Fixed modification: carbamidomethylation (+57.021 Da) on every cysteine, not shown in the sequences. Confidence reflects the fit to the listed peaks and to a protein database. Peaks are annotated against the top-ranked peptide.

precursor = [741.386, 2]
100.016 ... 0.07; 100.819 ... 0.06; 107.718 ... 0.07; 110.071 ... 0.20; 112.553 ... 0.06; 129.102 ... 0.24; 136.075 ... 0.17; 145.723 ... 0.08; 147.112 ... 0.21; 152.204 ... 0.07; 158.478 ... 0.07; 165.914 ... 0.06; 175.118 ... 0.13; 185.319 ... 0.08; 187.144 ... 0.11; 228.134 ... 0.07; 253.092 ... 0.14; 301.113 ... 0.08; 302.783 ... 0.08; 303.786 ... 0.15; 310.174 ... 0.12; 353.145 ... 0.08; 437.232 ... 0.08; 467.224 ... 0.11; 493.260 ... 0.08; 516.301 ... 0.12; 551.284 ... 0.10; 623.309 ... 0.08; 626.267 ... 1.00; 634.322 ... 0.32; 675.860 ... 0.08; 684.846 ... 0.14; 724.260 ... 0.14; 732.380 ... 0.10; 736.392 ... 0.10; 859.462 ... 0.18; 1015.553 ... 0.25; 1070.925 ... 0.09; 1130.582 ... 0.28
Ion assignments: 147.112: y1 | 310.174: y2 | 859.462: y7 | 1015.553: y9 | 1130.582: y10 | 634.322: y11++ | 684.846: y12++ | 467.224: b4 | 623.309: b6 | 736.392: b7 | 437.232: b8++ | 551.284: b10++ | 129.102: y1-H2O | 187.144: a2 | 732.380: precursor-H2O++ | 253.092: int. HD | 110.071: immonium H | 136.075: immonium Y
ID: ITHDGVLHVEAYK, secure
Monoisotopic mass: 1480.7674 Da
Cleavages seen: 10 of 12
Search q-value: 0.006
Source protein: Heat shock protein homolog (LOC116303828, A0A6P8ISI5)
Position in protein: 68-80
Order not fixed by the main ion series: G5-V6, V9-E10

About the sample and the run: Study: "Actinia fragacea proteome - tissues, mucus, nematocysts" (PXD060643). The sample originates from Actinia fragacea. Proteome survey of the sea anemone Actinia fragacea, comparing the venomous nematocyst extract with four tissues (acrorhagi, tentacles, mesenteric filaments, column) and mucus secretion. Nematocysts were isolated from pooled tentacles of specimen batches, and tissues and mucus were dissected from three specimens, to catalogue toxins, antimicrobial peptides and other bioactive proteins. The peptides result from digestion with trypsin. The instrument was Q Exactive HF, and the fragmentation method was HCD.